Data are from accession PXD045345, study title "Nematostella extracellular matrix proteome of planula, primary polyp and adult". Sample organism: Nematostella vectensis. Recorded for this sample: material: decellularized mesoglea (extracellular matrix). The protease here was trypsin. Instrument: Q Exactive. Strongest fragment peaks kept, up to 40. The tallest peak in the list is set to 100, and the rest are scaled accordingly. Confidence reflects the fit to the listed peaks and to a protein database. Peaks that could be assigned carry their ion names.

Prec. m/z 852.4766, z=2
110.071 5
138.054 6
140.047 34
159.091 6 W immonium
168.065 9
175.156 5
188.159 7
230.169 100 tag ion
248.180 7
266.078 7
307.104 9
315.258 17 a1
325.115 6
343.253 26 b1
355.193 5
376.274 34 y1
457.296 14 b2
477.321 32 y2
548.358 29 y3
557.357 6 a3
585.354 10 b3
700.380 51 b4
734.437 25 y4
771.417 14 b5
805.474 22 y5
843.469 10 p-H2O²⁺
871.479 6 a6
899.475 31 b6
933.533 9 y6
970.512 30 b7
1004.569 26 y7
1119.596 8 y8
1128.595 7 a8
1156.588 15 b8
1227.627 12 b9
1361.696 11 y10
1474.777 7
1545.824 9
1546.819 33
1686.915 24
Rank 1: (+229.16)-LNQDAQAWATK(+229.16) (very high, 99%)
Molecular formula: C70[13C]8H124N18[15N]2O22 | Calculated monoisotopic mass: 1702.9408 Da | Explained intensity: 76% | Cleavages seen: 10 of 10 | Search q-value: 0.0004 | From protein: SCP domain-containing protein (NEMVEDRAFT_v1g97271, A7RXY0) | Measured neutral mass: 1702.939 Da